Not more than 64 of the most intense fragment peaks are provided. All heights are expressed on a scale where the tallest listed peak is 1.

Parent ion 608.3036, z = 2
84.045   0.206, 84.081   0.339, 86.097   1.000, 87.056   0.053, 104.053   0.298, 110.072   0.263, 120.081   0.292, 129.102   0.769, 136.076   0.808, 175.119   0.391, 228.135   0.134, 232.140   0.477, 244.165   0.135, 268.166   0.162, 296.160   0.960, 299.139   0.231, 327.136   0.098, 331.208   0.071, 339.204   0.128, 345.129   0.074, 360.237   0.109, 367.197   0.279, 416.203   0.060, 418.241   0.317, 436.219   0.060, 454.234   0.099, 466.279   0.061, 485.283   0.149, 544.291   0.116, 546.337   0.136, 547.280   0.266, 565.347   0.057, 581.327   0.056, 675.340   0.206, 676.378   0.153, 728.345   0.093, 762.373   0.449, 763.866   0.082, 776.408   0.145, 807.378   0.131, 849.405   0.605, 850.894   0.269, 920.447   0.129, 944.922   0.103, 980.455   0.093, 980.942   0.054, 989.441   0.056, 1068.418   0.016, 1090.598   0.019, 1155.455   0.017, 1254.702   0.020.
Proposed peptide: [Gln->pyro-Glu]-QIAASSQESVGR
P(correct): 0.99
PTMs: cyclisation to pyroglutamate on the N-terminus
Chemical formula: C49H82N16O20
Theoretical neutral mass: 1214.5891 Da
Precursor mass error: +2.9 ppm
Measured neutral mass: 1214.593 Da
Residues the ladder does not order: Q1-A3
Identified fragments: 175.119 [y1], 232.140 [y2], 331.208 [y3], 418.241 [y4], 547.280 [y5], 675.340 [y6], 762.373 [y7], 849.405 [y8], 920.447 [y9], 296.160 [b3], 367.197 [b4], 454.234 [b5], 416.203 [y8-H2O++], 436.219 [b5-H2O], 84.045 [a1], 268.166 [a3], 339.204 [a4], 86.097 [L/I immonium]

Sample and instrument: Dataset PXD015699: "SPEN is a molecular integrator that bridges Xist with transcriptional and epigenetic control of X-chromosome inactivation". Origin (species): Mus musculus. Sample details: material: nuclear extract; extract: GFP-trap immunoprecipitate. Cleaved with trypsin. The instrument in this experiment was Q Exactive HF-X; ions were fragmented by HCD.